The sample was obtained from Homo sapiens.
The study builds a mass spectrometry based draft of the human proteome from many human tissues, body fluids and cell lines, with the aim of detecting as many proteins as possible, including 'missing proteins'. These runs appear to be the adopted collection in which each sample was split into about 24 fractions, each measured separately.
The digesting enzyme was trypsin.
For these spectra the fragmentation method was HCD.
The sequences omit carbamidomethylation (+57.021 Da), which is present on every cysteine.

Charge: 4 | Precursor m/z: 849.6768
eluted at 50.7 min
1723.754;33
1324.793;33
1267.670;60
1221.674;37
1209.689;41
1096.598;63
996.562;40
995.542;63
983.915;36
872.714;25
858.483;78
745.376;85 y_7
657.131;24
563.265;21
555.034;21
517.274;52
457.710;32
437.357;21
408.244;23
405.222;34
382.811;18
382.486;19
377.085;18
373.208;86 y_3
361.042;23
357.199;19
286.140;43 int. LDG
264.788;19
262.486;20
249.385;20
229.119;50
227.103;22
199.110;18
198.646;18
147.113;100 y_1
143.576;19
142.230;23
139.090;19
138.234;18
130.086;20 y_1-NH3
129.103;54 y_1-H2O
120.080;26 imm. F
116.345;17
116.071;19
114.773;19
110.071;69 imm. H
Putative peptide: (+42.01)-M(+15.99)NPDLRRERDSASFNPELLTHILDGSPEK (60%)